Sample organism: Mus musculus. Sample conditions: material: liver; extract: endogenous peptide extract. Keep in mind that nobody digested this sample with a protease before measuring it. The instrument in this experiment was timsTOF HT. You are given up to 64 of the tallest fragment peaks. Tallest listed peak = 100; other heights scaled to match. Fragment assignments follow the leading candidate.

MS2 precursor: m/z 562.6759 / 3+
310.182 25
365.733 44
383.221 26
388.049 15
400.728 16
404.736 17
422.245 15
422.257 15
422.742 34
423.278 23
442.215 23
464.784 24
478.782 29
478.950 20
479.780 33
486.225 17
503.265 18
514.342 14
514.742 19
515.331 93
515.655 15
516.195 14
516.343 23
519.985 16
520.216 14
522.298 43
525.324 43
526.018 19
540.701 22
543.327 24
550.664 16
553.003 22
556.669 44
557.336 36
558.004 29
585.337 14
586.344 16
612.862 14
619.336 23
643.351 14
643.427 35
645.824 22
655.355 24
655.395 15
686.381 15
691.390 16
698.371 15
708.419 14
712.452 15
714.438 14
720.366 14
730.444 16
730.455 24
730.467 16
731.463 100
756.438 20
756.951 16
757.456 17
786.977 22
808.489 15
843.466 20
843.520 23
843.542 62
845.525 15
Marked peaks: y(4) = 515.331; y(5) +K = 643.427; y(6) +S = 730.455; y(6)^2 = 365.733; y(7) +L = 843.542; y(13)^2 = 786.977; b(4) = 486.225; b(7) +KTK = 843.466; b(7)^2 = 422.245; b(8)^2 +L = 478.782; b(9)^2 +S = 522.298; b(10)^2 +K = 586.344; b(13)^2 +NLL = 756.438; y(6)-H2O = 712.452; b(12)-NH3^2 = 691.390; prec-H2O^3 = 556.669
Peptide: [Acetyl]-ASERKTKLSKNLLR
Posterior probability: 0.99
Runners-up: none
Monoisotopic mass: 1684.9948 Da | Bonds covered: 7 of 13 | Source protein: M-phase phosphoprotein 6 (Mphosph6, Q9D1Q1) | Taxon: Mus musculus